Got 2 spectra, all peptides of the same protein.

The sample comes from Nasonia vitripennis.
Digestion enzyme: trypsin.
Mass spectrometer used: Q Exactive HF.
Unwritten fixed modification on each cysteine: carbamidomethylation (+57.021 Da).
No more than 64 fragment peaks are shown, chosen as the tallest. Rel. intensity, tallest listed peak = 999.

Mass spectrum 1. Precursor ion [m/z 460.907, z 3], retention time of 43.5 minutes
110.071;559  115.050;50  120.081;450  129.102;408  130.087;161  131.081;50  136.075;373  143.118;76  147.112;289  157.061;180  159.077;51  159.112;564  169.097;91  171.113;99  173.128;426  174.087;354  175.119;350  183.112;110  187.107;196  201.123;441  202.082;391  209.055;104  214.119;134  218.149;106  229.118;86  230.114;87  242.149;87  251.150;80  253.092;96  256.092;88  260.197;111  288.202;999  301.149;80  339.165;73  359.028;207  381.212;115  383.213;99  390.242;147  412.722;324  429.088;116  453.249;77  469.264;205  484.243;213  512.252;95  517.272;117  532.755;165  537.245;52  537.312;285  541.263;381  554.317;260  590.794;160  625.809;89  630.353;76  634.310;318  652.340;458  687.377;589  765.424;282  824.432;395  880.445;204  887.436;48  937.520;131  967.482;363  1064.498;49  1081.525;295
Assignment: LSVNSDIDFSKR - 0.99
Fragment matches: 120.081 imm F | 173.128 a2 | 175.119 y1 | 183.112 b2-18 | 201.123 b2 | 301.149 SVN internal | 383.213 y6^2 | 390.242 y3 | 484.243 y8^2 | 532.755 y9-17^2 | 537.312 y4 | 541.263 y9^2 | 590.794 y10^2 | 625.809 y11-17^2 | 634.310 y11^2 | 652.340 y5 | 765.424 y6 | 880.445 y7 | 967.482 y8 | 1064.498 y9-17 | 1081.525 y9
Likely co-fragmented peptide: NSAAVLHGINDLR [z=3] - 202.082 b2 | 288.202 y2 | 517.272 y4 | 630.353 y5 | 687.377 y6 | 824.432 y7 | 937.520 y8

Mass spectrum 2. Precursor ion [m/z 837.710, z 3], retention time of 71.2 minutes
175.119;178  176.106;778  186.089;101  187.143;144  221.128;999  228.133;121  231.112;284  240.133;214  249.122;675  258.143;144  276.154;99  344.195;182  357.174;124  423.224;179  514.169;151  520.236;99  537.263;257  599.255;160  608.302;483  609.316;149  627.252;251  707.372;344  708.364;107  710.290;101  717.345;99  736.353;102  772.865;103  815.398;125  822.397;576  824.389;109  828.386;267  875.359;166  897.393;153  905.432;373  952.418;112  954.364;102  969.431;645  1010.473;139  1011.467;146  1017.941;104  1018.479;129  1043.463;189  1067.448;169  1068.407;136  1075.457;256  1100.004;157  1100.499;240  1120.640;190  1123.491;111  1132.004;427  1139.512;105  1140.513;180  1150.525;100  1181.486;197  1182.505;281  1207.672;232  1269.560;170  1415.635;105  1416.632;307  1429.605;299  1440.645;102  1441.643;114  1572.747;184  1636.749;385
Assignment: FTIDCTHPVEDNIM[Oxidation]DVANFEK - 0.99
Fragment matches: 221.128 a2 | 228.133 NI internal | 231.112 b2-18 | 249.122 b2 | 258.143 y2-18 | 276.154 y2 | 344.195 b3-18 | 423.224 y3 | 514.169 DCTH internal | 520.236 y4-17 | 537.263 y4 | 608.302 y5 | 707.372 y6 | 822.397 y7 | 875.359 b7 | 905.432 y8-64 | 952.418 b16^2 | 969.431 y8 | 1017.941 y17^2 | 1043.463 y18-64^2 | 1075.457 y18^2 | 1100.004 y19-64^2 | 1100.499 y19-64^2 M+1 | 1123.491 y19-17^2 | 1132.004 y19^2 | 1150.525 y20-64^2 | 1182.505 y20^2 | 1429.605 b12 | 1440.645 y12 | 1441.643 y12 M+1 | 1572.747 y14-64 | 1636.749 y14

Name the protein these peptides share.
Large ribosomal subunit protein eL22 (100115956, A0A7M7LL95).

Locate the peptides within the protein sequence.
FTIDCTHPVEDNIMDVANFEK (34-54), LSVNSDIDFSKR (82-93).

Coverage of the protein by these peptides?
23% coverage, from 33 of 141 residues.